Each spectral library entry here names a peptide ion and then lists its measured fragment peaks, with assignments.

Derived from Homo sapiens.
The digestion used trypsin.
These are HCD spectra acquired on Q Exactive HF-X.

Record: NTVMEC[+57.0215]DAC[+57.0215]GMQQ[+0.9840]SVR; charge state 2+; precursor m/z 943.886
104.053	7	immonium M
104.819	6	?
110.367	6	?
126.055	17	?
129.066	7	?
138.055	49	?
152.384	7	?
168.065	16	?
175.119	27	y1
186.077	8	?
188.103	23	a2
198.088	49	b2-H2O
203.122	12	int VM-CO
204.087	22	?
213.691	6	?
216.099	100	b2
231.117	9	int VM
253.130	7	?
261.090	11	int ME
269.162	17	?
274.189	10	y2
276.065	8	int C[+57.0215]D
287.172	21	a3
297.156	64	b3-H2O
298.137	7	b3-NH3
301.273	10	?
301.315	39	?
315.167	78	b3
347.102	8	int C[+57.0215]DA
360.159	8	int VME
361.221	32	y3
362.220	8	?
366.140	6	?
421.122	6	int MEC[+57.0215]
427.496	7	?
446.208	13	b4
490.260	19	y4
618.318	22	y5
656.755	9	y11²⁺
749.353	8	y6
806.390	43	y7
966.420	46	y8
1037.450	48	y9
1152.479	41	y10
1312.512	46	y11
1313.496	24	?
1428.941	6	?
1441.547	37	y12
1572.601	32	y13
1573.582	31	?
Probability correct: 95%

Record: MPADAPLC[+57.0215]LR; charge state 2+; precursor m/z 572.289
104.054	70	immonium M
110.072	4	?
112.088	3	immonium R-NH3
116.432	3	?
120.081	12	?
129.103	6	?
136.076	5	?
141.103	30	int PA-CO
169.098	38	int PA
173.112	3	?
175.120	17	y1
180.361	2	?
181.097	9	?
187.072	5	int AD
201.106	23	a2
212.023	3	?
212.104	4	?
212.140	3	?
214.634	4	?
229.101	16	b2
252.134	5	?
282.128	5	b3-H2O
284.125	82	int PAD
300.138	31	b3
301.281	12	?
301.324	6	?
319.329	3	?
327.166	11	?
329.689	6	y5²⁺
355.162	37	int PADA
367.836	3	?
371.176	6	int PLC[+57.0215]
410.202	3	?
415.169	18	b4
428.264	5	?
448.234	6	y3
458.206	7	?
497.768	4	y9-H2O²⁺
498.257	4	y9-NH3²⁺
506.768	63	y9²⁺
518.153	3	?
544.345	3	?
548.282	4	?
561.317	8	y4
563.303	3	?
627.353	4	?
641.346	5	y5-NH3
658.373	100	y5
683.885	3	?
684.384	4	?
712.380	3	y6-NH3
729.273	4	?
729.410	65	y6
757.421	3	?
844.438	56	y7
915.475	62	y8
1012.528	28	y9
1014.520	4	?
1087.520	4	?
Probability correct: 99%

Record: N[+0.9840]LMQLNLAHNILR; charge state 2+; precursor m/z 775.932
101.072	12	immonium Q
104.054	44	immonium M
118.179	5	?
149.075	13	?
155.118	7	?
175.119	45	y1
183.113	11	?
201.124	58	a2
201.144	5	?
213.443	4	?
214.156	7	int QL-CO
228.135	6	int LN
229.119	58	b2
242.151	6	int QL
260.107	58	int MQ
278.118	6	?
288.203	17	y2
301.301	7	?
315.138	24	?
339.168	7	?
340.152	5	?
356.198	5	?
360.160	26	b3
373.189	10	int LMQ
377.187	15	?
401.289	11	y3
436.232	5	int NLAH
453.240	13	?
460.223	5	a4
470.206	5	b4-H2O
471.194	8	b4-NH3
475.781	8	y8²⁺
488.218	22	b4
515.331	36	y4
532.327	11	y9²⁺
556.283	5	?
579.330	4	?
584.279	6	b5-NH3
587.350	16	?
587.842	33	y10-NH3²⁺
596.356	17	y10²⁺
601.302	11	b5
635.370	5	y5-NH3
644.355	12	?
652.391	63	y5
653.859	6	?
661.874	43	y11²⁺
698.324	5	b6-NH3
718.416	15	y12²⁺
718.915	17	y12²⁺ M+1
723.428	83	y6
758.907	6	?
766.927	6	precursor-H2O²⁺
767.418	29	precursor-NH3²⁺
828.430	8	b7
836.514	43	y7
899.460	5	b8
933.535	7	y8-NH3
950.556	100	y8
1063.641	82	y9
1063.900	4	?
1174.675	8	y10-NH3
1191.699	33	y10
1322.733	12	y11
Probability correct: 99%

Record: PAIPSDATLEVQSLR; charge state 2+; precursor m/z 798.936
141.103	15	a2
146.182	1	?
157.098	2	int PS-CO
169.098	100	b2
169.132	1	?
175.119	3	y1
185.093	3	int PS
254.187	2	a3
282.182	18	b3
300.120	5	int PSD
371.157	3	int PSDA
375.236	2	y3
379.235	1	b4
454.194	2	?
472.204	1	int PSDAT
503.294	2	y4
567.279	1	?
602.364	4	y5
649.344	2	y12-H2O²⁺
658.348	9	y12²⁺
714.891	2	y13²⁺
731.407	4	y6
844.491	4	y7
945.539	5	y8
1016.577	5	y9
1131.604	3	y10
1218.636	4	y11
1297.679	1	y12-H2O
1315.690	35	y12
Probability correct: 99%